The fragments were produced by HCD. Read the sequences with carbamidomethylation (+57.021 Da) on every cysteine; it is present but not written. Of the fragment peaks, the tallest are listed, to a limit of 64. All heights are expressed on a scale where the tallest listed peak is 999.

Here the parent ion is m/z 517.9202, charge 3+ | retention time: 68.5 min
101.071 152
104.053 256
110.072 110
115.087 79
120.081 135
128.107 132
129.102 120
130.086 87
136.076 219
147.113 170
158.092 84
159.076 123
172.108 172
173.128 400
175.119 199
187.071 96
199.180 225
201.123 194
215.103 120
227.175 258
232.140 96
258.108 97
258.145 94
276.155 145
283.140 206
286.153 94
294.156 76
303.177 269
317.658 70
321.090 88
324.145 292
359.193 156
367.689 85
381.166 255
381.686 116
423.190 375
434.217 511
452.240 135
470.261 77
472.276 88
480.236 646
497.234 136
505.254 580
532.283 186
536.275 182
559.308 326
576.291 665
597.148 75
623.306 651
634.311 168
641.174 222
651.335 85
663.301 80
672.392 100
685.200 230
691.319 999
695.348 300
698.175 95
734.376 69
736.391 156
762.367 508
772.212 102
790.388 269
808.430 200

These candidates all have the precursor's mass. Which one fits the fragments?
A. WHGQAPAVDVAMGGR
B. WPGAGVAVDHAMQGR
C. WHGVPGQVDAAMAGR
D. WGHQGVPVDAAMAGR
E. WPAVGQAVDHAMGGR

Chosen: C (WHGVPGQVDAAMAGR).

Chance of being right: 99%
Identified fragments:
691.32 y7
576.29 y6
480.24 b4
505.25 y5
434.22 y4
762.37 b7
324.15 b2
303.18 y3
790.39 y8
104.05 imm(M)
381.17 b3
283.14 internal PGQ
175.12 y1
634.31 b6
101.07 imm(Q)
497.23 internal PGQVD
452.24 a4
159.08 internal DA-CO
215.10 internal VD
381.69 b7^2
110.07 imm(H)
258.11 internal DAA
232.14 y2
187.07 internal DA
286.15 y3-NH3
158.09 y1-NH3
294.16 internal HGV
317.66 b6^2
734.38 a7